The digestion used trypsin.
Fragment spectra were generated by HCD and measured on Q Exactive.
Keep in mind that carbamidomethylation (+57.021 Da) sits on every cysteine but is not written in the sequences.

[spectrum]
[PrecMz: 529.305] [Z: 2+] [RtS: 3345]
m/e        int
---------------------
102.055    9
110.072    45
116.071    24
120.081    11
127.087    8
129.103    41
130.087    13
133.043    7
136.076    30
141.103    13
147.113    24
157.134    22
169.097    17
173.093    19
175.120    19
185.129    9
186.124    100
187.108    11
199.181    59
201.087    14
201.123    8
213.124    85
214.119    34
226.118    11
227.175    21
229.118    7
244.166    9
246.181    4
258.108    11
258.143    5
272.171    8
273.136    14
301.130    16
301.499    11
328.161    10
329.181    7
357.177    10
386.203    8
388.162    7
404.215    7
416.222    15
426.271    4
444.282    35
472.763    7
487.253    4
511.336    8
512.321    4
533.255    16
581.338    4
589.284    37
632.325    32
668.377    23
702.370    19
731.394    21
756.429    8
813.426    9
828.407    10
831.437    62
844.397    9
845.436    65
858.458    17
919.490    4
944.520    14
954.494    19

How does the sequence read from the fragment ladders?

The neutral mass of the precursor (m/z 529.305, 2+) is 1056.595 Da.

y series, reading in from the C-terminus, initial value water plus a proton (19.018):
y1 147.113: +128.095 = K
y2 246.181: +99.068 = V
y4 444.282: +198.101 = tentatively P + T, order unknown
y5 581.338: +137.056 = H
y6 668.377: +87.039 = S
y7 831.437: +163.060 = Y
y8 944.520: +113.083 = L/I
From the last y ion up to MH+: 113.08 = L/I

So far the sequence reads LLYSH<gap 198.101>VK, with masses in place of the unread parts. Mass does not tell L from I, so L stands for either.

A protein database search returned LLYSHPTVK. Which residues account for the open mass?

198.101: PT, 198.100 by calculation
Total: 1056.597 Da calculated, 1056.595 Da from the precursor.

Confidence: 0.99
Matched peaks: {"147.113": "y1", "246.181": "y2", "444.282": "y4", "581.338": "y5", "668.377": "y6", "831.437": "y7", "416.222": "y7 2+", "944.520": "y8", "472.763": "y8 2+", "227.175": "b2", "129.103": "y1-H2O", "130.087": "y1-NH3", "426.271": "y4-H2O", "813.426": "y7-H2O", "199.181": "a2", "388.162": "internal YSH", "110.072": "H immonium", "136.076": "Y immonium"}
Probably co-isolated: NVNVVEQEK/2 at m/z 529.78, with b2 214.119, b3 328.161, y3 404.215, y4 533.255, y5 632.325, y6 731.394, y7 845.436